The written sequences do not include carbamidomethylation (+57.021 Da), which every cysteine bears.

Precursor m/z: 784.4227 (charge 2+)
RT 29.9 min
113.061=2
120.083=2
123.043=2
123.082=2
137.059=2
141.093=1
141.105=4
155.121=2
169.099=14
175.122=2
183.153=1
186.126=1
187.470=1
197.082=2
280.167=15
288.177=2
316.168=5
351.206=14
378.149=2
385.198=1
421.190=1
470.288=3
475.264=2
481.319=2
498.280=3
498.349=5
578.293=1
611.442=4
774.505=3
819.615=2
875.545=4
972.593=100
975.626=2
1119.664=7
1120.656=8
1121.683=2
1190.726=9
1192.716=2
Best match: S[+79.9663]LPAFPTYLPLIR
Estimated confidence: almost certain
Other contenders: n/a
Modified residues: phosphorylation on S1 | Molecular formula: C73H115N16O20P | Theoretical neutral mass: 1566.8211 Da | Mass error: +6.2 ppm | Explained intensity: 82% | Bond coverage: 8 of 12 | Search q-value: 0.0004 | Source protein: Lysosomal-trafficking regulator (Lyst, P97412) | Taxon: Mus musculus | Precursor neutral mass: 1566.831 Da | Residues whose order the peaks leave open: S1-P3, P10-I12
Fragment annotation:
mz,ion
120.083,imm F
141.105,int(PA-CO)
169.099,int(PA)
175.122,y1
280.167,b3-H3PO4
316.168,int(PAF)
351.206,b4-H3PO4
378.149,b3
475.264,int(PTYL)
481.319,y4-NH3
498.280,b5-H3PO4
498.349,y4
611.442,y5
774.505,y6
875.545,y7
972.593,y8
1119.664,y9
1190.726,y10

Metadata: The material is from Mus musculus. Sample conditions: strain: D10.G4.1 T cell line; material: CD4+ T cells; time: 10 min; medium: RPMI 1640 with 10% fetal bovine serum and IL-2; extract: Fe-NTA phosphopeptide enrichment of tryptic digest. The enzyme used for digestion was trypsin. The experiment used Q Exactive HF as its mass spectrometer.